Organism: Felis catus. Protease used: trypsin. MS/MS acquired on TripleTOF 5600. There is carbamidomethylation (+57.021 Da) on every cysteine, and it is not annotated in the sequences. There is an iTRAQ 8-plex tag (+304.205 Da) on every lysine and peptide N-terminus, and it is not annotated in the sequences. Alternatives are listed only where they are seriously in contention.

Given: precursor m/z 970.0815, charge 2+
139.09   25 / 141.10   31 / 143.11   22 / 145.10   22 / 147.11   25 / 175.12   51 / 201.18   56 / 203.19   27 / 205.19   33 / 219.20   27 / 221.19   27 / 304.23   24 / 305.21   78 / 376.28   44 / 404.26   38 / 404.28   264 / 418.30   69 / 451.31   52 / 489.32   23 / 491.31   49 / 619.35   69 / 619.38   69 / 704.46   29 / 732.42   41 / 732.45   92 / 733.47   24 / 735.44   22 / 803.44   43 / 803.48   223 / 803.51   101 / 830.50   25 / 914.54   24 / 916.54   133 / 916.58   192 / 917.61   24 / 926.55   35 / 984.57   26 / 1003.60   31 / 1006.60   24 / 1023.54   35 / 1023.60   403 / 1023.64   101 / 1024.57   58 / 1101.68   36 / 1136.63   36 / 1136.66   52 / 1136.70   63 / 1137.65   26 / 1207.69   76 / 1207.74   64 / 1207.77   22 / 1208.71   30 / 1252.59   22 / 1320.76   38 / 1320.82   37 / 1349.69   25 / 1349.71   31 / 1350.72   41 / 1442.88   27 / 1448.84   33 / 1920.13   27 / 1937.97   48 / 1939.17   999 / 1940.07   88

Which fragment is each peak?
y1 175.12
y9 926.55
y10 1023.60
y11 1136.66
y12 1207.69
y13 1320.82
y14 1448.84
b1 404.28
b2 491.31
b3 619.38
b4 732.45
b5 803.48
b6 916.58
a1 376.28
a4 704.46
whole tag 305.21

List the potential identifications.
{"VSQLALPGPSLLGLNR": "secure, 99%"}

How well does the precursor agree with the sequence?
From the calculated m/z, 970.0857, an error of -4.4 ppm follows.

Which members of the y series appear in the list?
y1, y9, y10, y11, y12, y13 and y14.